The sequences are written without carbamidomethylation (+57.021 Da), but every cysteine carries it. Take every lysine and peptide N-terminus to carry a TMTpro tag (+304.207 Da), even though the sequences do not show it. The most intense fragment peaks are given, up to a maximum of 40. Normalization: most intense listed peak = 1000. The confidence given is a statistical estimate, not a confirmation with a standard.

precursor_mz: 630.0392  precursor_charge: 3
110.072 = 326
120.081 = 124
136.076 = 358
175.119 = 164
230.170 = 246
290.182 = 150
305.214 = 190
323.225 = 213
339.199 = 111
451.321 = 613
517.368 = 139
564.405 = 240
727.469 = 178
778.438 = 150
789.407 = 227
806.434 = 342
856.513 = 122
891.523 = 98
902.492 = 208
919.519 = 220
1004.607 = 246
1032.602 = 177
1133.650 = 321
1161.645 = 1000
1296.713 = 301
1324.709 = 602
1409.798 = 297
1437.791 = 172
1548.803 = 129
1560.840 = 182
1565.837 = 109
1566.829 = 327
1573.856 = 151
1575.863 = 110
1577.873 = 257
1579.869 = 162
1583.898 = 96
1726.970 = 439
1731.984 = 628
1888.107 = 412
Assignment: TRDELIEYIK
Assignment confidence: 99%
Lower-ranked matches: none
Elemental formula: C73[13C]14H144N16[15N]4O25
Theoretical neutral mass: 1887.0963 Da
Precursor mass error: -0.3 ppm
Backbone bonds with an ion: 7 of 9
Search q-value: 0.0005
Protein match: Coiled-coil domain-containing protein 91 (CCDC91, Q7Z6B0)
Residues: 392-401
Order taken from the database: T1-D3
Peak labels:
| m/z | ion |
|---|---|
| 451.32 | y1 |
| 564.41 | y2 |
| 727.47 | y3 |
| 856.51 | y4 |
| 339.20 | b3^2+ |
| 806.43 | b4 |
| 919.52 | b5 |
| 1032.60 | b6 |
| 1161.65 | b7 |
| 1324.71 | b8 |
| 1437.79 | b9 |
| 789.41 | b4-17 |
| 902.49 | b5-17 |
| 778.44 | a4 |
| 891.52 | a5 |
| 1004.61 | a6 |
| 1133.65 | a7 |
| 1296.71 | a8 |
| 1409.80 | a9 |
| 1888.11 | precursor |
| 136.08 | Imm-Y |
| 305.21 | intact tag |

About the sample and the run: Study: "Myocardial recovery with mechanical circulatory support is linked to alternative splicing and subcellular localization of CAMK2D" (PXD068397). The sample was taken from Homo sapiens. Cleaved with trypsin. Data were collected on Q Exactive HF-X. Fragments with a clear isotope pattern were recalculated as singly charged ions.